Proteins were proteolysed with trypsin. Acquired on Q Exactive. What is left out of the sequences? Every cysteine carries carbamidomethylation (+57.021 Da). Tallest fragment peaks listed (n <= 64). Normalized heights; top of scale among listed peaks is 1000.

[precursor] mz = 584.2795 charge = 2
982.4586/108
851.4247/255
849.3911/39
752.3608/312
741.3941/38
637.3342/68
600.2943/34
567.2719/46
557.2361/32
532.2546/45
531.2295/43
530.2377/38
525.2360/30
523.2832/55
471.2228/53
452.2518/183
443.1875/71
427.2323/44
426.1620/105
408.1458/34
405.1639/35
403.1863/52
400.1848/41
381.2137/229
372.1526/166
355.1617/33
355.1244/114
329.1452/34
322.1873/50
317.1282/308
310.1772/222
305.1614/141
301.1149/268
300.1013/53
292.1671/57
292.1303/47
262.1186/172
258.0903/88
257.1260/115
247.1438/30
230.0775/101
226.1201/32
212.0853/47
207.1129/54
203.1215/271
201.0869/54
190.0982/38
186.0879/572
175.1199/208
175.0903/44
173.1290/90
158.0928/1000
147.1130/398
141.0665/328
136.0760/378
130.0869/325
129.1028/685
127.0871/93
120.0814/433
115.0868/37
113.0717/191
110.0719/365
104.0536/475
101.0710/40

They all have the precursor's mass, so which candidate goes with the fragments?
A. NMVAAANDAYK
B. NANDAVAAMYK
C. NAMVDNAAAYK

Candidate C: NAMVDNAAAYK. b and y ions matched: 4 for A, 4 for B and 12 for C.

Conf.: confident, 99%
Assigned peaks:
* 147.1130 = y1
* 310.1772 = y2
* 381.2137 = y3
* 452.2518 = y4
* 523.2832 = y5
* 637.3342 = y6
* 752.3608 = y7
* 851.4247 = y8
* 982.4586 = y9
* 186.0879 = b2
* 317.1282 = b3
* 531.2295 = b5
* 129.1028 = y1-18
* 130.0869 = y1-17
* 292.1671 = y2-18
* 300.1013 = b3-17
* 158.0928 = a2
* 230.0775 = DN internal
* 257.1260 = NAA internal
* 301.1149 = DNA internal
* 329.1452 = VDN internal
* 372.1526 = DNAA internal
* 400.1848 = VDNA internal
* 104.0536 = Imm-M
* 136.0760 = Imm-Y